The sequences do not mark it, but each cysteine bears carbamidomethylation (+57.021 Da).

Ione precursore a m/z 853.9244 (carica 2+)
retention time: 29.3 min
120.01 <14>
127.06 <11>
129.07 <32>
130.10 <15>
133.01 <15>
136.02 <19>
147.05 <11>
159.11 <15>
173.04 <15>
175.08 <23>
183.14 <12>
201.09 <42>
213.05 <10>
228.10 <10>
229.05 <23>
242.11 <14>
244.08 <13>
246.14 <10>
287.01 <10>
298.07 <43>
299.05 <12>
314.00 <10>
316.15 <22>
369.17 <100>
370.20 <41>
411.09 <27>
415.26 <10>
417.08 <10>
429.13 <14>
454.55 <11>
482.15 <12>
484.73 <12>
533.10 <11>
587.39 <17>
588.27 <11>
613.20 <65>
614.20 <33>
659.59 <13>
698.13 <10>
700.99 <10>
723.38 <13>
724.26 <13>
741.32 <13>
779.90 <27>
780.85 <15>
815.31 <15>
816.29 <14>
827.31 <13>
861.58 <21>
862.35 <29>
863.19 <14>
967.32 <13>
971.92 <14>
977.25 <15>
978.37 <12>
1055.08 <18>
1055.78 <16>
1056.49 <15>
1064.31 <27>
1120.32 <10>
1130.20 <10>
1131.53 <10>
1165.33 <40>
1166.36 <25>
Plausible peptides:
* DISLLTSDGCYLPPR	very high, 99%
Modified residues: only the fixed ones | Monoisotopic mass: 1705.8345 Da | Error: -0.2 ppm | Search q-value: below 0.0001 | Protein match: Coilin (coil, A1Z7A8) | Species: Drosophila melanogaster | Precursor neutral mass: 1705.834 Da | Order not fixed by the main ion series: D1-I2, G9-Y11
Peak annotations: {"136.02": "imm(Y)", "175.08": "y1+", "201.09": "a2+", "229.05": "b2+", "298.07": "b3-H2O+", "316.15": "b3+", "369.17": "y3+", "411.09": "b4-H2O+", "429.13": "b4+", "482.15": "y4+", "827.31": "b8-H2O+", "862.35": "y7+", "863.19": "y7+ isotope", "977.25": "y8+", "978.37": "y8+ isotope", "1064.31": "y9+", "1165.33": "y10+", "1166.36": "y10+ isotope"}

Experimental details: The study covers Drosophila melanogaster and Homo sapiens. Conditions of this sample: strain: S2. Digested with trypsin. The instrument in this experiment was Orbitrap Fusion. Fragment tolerance: 0.5 m/z.